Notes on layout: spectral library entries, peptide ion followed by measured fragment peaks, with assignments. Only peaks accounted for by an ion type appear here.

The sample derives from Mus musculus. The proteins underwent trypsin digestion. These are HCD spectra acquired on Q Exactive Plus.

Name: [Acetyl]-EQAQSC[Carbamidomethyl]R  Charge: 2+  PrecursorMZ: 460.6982
749.334 5 = y6 | 732.311 11 = y6-NH3
621.278 100 = y5 | 604.250 9 = y5-NH3
550.241 48 = y4 | 533.214 25 = y4-NH3
532.230 7 = y4-H2O | 422.182 62 = y3
405.154 8 = y3-NH3 | 353.147 5 = b3-H2O
335.150 13 = y2 | 300.120 11 = b2
282.109 22 = b2-H2O | 272.126 2 = a2
267.108 4 = y4-NH3++ | 248.072 2 = internal SC[Carbamidomethyl]
200.103 4 = internal QA | 175.119 26 = y1
144.066 30 = a1 | 112.087 4 = imm R-NH3
102.055 6 = imm E | 101.072 14 = imm Q
84.045 36 = imm E-H2O
Assignment confidence: high

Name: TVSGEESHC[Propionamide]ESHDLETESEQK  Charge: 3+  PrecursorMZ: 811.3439
1605.672 5 = y13 | 1431.644 1 = y12
1302.580 5 = y11 | 1217.484 1 = b11
1215.547 1 = y10 | 1130.451 1 = b10
1116.457 20 = y19++ | 1107.953 4 = y19-NH3++
1107.445 2 = y19-H2O++ | 1078.495 10 = y9
1072.940 4 = y18++ | 971.391 1 = b17++
963.466 9 = y8 | 871.864 3 = y14++
850.379 7 = y7 | 721.338 10 = y6
651.785 1 = y11++ | 620.288 2 = y5
491.248 10 = y4 | 474.218 1 = b5
288.155 4 = b3 | 275.171 9 = y2
274.103 2 = internal SGE | 258.145 9 = y2-NH3
257.160 5 = y2-H2O | 201.123 24 = b2
173.129 100 = a2
Assignment confidence: high